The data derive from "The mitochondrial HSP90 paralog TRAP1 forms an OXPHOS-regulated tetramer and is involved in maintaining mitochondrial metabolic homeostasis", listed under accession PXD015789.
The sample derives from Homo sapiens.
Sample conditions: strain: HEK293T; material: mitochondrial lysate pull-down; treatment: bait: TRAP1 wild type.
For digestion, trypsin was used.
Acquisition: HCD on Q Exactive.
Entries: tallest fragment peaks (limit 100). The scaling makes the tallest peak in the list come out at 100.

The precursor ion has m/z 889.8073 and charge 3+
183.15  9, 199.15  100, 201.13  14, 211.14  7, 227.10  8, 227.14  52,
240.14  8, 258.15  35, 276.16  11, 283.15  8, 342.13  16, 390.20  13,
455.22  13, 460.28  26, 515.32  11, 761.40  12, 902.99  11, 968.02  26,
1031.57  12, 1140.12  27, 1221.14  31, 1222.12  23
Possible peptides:
1. (+26)-SLYSEKEVFIRELISNASDALEK - 0.40
2. other - 0.60
Explained peaks: 199.15 a2; 201.13 IS internal; 227.14 b2; 258.15 y2-H2O; 276.16 y2; 390.20 b3; 460.28 y4; 902.99 y16++; 968.02 b16++; 1031.57 y18++; 1221.14 y21++